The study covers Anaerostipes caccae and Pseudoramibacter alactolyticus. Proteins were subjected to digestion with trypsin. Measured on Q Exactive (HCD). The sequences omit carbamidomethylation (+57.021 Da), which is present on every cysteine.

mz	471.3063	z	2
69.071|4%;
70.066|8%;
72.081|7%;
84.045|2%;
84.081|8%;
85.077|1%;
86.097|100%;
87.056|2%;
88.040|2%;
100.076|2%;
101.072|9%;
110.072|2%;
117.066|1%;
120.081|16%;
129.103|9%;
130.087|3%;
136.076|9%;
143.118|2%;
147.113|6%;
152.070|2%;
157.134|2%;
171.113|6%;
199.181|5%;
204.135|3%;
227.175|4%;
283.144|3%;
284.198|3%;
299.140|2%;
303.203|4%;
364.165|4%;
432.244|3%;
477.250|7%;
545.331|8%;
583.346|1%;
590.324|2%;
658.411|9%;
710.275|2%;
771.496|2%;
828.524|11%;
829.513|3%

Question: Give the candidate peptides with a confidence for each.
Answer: IGIILEGVK
Posterior probability: 0.99

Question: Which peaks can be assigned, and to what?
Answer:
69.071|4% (unassigned);
70.066|8% (unassigned);
72.081|7% (V immonium);
84.045|2% (E-H2O immonium);
84.081|8% (K-NH3 immonium);
85.077|1% (unassigned);
86.097|100% (L/I immonium);
87.056|2% (unassigned);
88.040|2% (unassigned);
100.076|2% (unassigned);
101.072|9% (unassigned);
110.072|2% (unassigned);
117.066|1% (unassigned);
120.081|16% (unassigned);
129.103|9% (y1-H2O);
130.087|3% (y1-NH3);
136.076|9% (unassigned);
143.118|2% (a2);
147.113|6% (y1);
152.070|2% (unassigned);
157.134|2% (unassigned);
171.113|6% (b2);
199.181|5% (internal-II-CO);
204.135|3% (unassigned);
227.175|4% (internal-II);
283.144|3% (unassigned);
284.198|3% (b3);
299.140|2% (unassigned);
303.203|4% (y3);
364.165|4% (unassigned);
432.244|3% (y4);
477.250|7% (unassigned);
545.331|8% (y5);
583.346|1% (unassigned);
590.324|2% (unassigned);
658.411|9% (y6);
710.275|2% (unassigned);
771.496|2% (y7);
828.524|11% (y8);
829.513|3% (unassigned)

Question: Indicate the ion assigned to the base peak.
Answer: The m/z 86.097 peak is L/I immonium, meaning the immonium ion of leucine or isoleucine.

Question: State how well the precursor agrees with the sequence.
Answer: The calculated m/z comes out at 471.3051, for an error of +2.5 ppm.